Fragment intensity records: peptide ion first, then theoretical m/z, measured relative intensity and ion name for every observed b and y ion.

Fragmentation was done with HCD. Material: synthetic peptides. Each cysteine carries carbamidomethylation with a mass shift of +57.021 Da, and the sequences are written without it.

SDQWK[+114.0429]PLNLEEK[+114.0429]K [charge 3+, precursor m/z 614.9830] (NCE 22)
147.113;50 [y1]
203.066;180 [b2]
331.125;310 [b3]
380.714;80 [y5++]
389.251;80 [y2]
437.735;130 [y6++]
485.243;80 [b7++]
517.204;190 [b4]
518.293;150 [y3]
542.803;999 [y8++]
598.807;150 [b9++]
647.336;490 [y4]
663.872;709 [y9++]
756.912;859 [y10++]
759.342;380 [b5]
820.941;200 [y11++]
874.463;330 [y6]
969.479;120 [b7]
987.547;50 [y7]
1083.522;100 [b8]
1084.600;190 [y8]

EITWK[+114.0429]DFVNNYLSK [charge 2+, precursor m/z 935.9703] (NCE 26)
147.113;90 [y1]
234.145;290 [y2]
243.134;60 [b2]
344.182;170 [b3]
347.229;170 [y3]
510.292;110 [y4]
530.261;180 [b4]
624.335;90 [y5]
671.344;230 [y10++]
738.378;380 [y6]
764.383;679 [y11++]
772.399;140 [b5]
814.907;999 [y12++]
837.446;200 [y7]
871.449;50 [y13++]
887.426;70 [b6]
984.515;280 [y8]
1034.494;60 [b7]
1099.542;779 [y9]
1133.563;90 [b8]
1341.680;420 [y10]
1527.759;110 [y11]
1628.807;60 [y12]
1637.796;40 [b12]

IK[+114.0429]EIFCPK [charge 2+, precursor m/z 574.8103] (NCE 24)
147.113;20 [y1]
244.166;210 [y2]
356.229;210 [b2]
404.196;120 [y3]
485.272;100 [b3]
518.268;589 [y7++]
551.265;150 [y4]
598.356;80 [b4]
664.349;210 [y5]
745.424;60 [b5]
793.391;999 [y6]
905.455;140 [b6]
1035.529;110 [y7]